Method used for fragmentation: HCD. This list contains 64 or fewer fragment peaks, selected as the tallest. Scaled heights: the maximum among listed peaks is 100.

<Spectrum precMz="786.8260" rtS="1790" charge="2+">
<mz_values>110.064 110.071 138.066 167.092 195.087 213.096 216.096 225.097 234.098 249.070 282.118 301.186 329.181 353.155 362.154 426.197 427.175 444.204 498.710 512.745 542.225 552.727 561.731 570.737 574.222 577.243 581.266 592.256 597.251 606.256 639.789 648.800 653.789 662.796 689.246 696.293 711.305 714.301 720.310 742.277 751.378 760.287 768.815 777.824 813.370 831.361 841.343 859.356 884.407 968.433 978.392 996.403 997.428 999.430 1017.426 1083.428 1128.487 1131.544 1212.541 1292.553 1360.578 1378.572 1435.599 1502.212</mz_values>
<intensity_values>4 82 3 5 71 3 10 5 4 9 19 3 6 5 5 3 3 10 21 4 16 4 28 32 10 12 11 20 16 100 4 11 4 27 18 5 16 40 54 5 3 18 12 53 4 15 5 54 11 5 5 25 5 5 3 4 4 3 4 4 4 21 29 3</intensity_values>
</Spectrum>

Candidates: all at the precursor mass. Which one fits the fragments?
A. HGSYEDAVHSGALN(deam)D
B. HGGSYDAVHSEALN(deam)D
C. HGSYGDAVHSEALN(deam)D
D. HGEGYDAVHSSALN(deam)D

(A)
b and y ions matched to peaks: 22 for A, 9 for B, 11 for C and 9 for D.

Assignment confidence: 90%
What each peak is: 110.071: immonium H | 167.092: a2 | 195.087: b2 | 216.096: int. SGA | 225.097: int. HS | 249.070: y2 | 282.118: b3 | 329.181: int. SGAL | 353.155: int. HSGA | 362.154: y3 | 427.175: b4-H2O | 498.710: b9++ | 542.225: b10++ | 561.731: b11-H2O++ | 570.737: b11++ | 574.222: b5 | 577.243: y6 | 597.251: b12-H2O++ | 606.256: b12++ | 653.789: b13-H2O++ | 662.796: b13++ | 689.246: b6 | 696.293: y7-H2O | 711.305: b14-H2O++ | 714.301: y7 | 720.310: b14++ | 742.277: b7-H2O | 760.287: b7 | 777.824: prec-H2O++ | 813.370: y8 | 831.361: a8 | 841.343: b8-H2O | 859.356: b8 | 884.407: y9 | 978.392: b9-H2O | 996.403: b9 | 999.430: y10 | 1378.572: y13 | 1435.599: y14